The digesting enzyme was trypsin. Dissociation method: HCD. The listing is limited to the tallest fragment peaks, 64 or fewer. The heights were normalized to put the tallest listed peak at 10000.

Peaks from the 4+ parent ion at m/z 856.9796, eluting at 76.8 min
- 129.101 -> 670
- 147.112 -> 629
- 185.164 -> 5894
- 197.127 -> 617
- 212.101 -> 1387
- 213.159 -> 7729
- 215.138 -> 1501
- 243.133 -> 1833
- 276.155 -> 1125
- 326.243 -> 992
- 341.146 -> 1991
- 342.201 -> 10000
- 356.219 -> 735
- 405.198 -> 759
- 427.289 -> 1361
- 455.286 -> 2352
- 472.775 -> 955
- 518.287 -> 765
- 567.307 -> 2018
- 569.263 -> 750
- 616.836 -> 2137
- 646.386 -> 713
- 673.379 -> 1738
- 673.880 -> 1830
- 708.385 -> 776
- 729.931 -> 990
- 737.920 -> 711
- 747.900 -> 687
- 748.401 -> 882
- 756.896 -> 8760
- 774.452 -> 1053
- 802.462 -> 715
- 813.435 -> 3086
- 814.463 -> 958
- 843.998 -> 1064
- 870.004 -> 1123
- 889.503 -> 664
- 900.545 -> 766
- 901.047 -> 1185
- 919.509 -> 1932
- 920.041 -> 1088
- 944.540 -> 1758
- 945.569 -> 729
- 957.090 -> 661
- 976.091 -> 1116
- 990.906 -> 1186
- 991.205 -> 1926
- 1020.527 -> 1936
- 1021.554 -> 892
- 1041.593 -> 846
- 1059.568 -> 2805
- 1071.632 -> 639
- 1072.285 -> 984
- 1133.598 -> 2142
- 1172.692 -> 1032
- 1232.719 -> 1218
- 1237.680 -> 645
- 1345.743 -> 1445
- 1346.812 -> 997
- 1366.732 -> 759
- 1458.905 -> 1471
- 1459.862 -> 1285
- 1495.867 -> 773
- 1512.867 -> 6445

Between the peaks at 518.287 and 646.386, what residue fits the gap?
They sit 128.099 apart, and that matches lysine (K) (residue mass 128.095).

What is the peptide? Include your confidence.
VLEIPYKGKDLSMIVLLPNEIDGLQKLEEK
Match probability: 0.99
Lower-ranked matches: n/a

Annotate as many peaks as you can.
- y1, 147.112
- y2, 276.155
- y3, 405.198
- y4, 518.287
- y5, 646.386
- y8, 944.540
- y8++, 472.775
- y9, 1059.568
- y12++, 708.385
- y13++, 756.896
- y14++, 813.435
- y16++, 919.509
- y18++, 1041.593
- b2, 213.159
- b3, 342.201
- b4, 455.286
- y1-H2O, 129.101
- y13-H2O++, 747.900
- a2, 185.164
- a4, 427.289
- internal PN, 212.101
- internal LE-CO, 215.138
- internal LE, 243.133
- internal IVL, 326.243
- internal PNE, 341.146
- internal LEI, 356.219
- y13-H2O++ isotope, 748.401